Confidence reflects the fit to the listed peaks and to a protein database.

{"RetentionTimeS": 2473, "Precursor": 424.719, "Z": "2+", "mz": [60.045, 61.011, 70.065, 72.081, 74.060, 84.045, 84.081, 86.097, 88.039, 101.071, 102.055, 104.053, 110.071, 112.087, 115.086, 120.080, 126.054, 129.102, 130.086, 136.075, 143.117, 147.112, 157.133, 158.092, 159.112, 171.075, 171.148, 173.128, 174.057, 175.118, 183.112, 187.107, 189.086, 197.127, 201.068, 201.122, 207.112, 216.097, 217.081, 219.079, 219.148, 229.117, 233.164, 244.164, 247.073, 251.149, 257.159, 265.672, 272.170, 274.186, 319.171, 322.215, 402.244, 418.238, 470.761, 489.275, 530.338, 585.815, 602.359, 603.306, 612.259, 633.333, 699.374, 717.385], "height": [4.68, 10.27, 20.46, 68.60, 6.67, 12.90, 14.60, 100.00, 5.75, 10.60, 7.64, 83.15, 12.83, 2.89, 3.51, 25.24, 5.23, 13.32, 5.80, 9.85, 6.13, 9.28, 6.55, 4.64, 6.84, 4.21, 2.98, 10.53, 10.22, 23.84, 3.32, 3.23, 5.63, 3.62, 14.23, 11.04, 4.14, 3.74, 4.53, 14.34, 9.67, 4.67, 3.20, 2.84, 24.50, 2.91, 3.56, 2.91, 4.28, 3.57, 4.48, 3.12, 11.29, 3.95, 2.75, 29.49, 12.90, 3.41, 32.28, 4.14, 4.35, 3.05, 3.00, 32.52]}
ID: MDLSQVR [very high]
Calculated monoisotopic mass: 847.4222 Da | Cleavages seen: 6 of 6
Fragment annotation:
mz,ion
86.097,imm L/I
104.053,imm M
72.081,imm V
717.385,y6
602.359,y5
489.275,y4
247.073,b2
175.118,y1
219.079,a2
84.045,imm Q-NH3
402.244,y3
201.122,int. LS
101.071,imm Q
173.128,int. LS-CO
88.039,imm D
60.045,imm S
229.117,int. DL
158.092,y1-NH3
216.097,int. SQ
274.186,y2
257.159,y2-NH3
183.112,int. LS-H2O
699.374,y6-H2O
112.087,imm R-NH3

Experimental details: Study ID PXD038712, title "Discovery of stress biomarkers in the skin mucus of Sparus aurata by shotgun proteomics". Organism of origin: Sparus aurata. Sample details: material: skin mucus; treatment: hypoxia. Enzyme: trypsin. MS/MS acquired on Q Exactive.